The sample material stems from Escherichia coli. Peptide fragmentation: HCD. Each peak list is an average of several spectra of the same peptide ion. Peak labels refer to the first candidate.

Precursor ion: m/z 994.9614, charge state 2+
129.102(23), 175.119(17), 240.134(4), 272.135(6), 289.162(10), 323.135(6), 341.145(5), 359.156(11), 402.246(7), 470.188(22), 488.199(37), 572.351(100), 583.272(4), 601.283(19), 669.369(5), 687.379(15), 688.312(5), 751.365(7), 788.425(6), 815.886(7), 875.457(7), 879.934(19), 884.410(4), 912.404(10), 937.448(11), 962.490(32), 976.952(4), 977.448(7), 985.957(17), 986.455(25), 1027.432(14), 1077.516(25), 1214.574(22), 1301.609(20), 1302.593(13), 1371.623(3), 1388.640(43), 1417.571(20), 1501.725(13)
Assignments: 175.119 is y1 +R; 289.162 is y2 +N; 402.246 is y3 +I; 572.351 is y5 +GL; 687.379 is y6 +N(+0.98); 788.425 is y7 +T; 875.457 is y8 +S; 962.490 is y9 +S; 1077.516 is y10 +D; 1214.574 is y11 +H; 1301.609 is y12 +S; 1388.640 is y13 +S; 1501.725 is y14 +I; 751.365 is y14^2+; 815.886 is y15^2+ +E; 879.934 is y16^2+ +K; 937.448 is y17^2+ +D; 359.156 is b3 +DDK; 488.199 is b4 +E; 601.283 is b5 +I; 688.312 is b6 +S; 912.404 is b8 +SH; 1027.432 is b9 +D; 1417.571 is b13; 272.135 is y2-NH3; 1371.623 is y13-NH3; 341.145 is b3-H2O; 470.188 is b4-H2O; 583.272 is b5-H2O; 884.410 is a8; 985.957 is precursor-H2O^2+; 986.455 is precursor-NH3^2+; 1302.593 is y12 isotope
Peptide: DDKEISSHDSSTN(+0.98)GLINR
Est. probability: 99%
Mods: deamidation on N13
Elemental formula: C79H129N25O35
Calculated monoisotopic mass: 1987.9083 Da
Source protein: Glucose-6-phosphate isomerase (pgi, P0A6T1)
Protein positions: 526-543